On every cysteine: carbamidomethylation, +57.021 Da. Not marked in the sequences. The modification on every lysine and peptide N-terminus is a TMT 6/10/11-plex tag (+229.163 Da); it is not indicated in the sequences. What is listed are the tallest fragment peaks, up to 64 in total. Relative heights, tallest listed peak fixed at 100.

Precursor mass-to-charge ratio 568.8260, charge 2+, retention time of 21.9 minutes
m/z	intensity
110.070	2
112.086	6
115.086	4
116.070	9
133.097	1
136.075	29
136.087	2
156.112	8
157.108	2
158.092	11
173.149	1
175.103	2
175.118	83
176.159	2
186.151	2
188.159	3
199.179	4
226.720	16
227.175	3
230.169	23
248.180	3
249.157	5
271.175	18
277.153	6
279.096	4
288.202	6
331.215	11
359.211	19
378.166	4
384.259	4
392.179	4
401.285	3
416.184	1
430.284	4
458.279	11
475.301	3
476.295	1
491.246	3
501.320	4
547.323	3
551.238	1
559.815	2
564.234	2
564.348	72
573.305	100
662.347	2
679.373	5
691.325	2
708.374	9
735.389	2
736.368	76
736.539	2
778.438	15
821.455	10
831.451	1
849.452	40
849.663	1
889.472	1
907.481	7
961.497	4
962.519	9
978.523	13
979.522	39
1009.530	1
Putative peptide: EVDYLLR
Certainty: 0.50
Also possible: EVDYLIR (prob. 0.50)
Annotation for the first candidate:
175.118  y1
288.202  y2
401.285  y3
564.348  y4
679.373  y5
778.438  y6
359.211  b1
458.279  b2
573.305  b3
736.368  b4
849.452  b5
157.108  y1-H2O
158.092  y1-NH3
271.175  y2-NH3
384.259  y3-NH3
547.323  y4-NH3
662.347  y5-NH3
331.215  a1
430.284  a2
708.374  a4
821.455  a5
199.179  internal LL-CO
227.175  internal LL
249.157  internal YL-CO
277.153  internal YL
279.096  internal DY
378.166  internal VDY
392.179  internal DYL
491.246  internal VDYL
112.086  imm R-NH3
136.075  imm Y
230.169  intact tag

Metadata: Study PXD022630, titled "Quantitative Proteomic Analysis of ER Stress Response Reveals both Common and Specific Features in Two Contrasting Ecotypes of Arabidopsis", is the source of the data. Biological source: Arabidopsis thaliana. Experimental condition: material: whole seedlings. Protease: trypsin. Spectra from Q Exactive, fragmentation method HCD.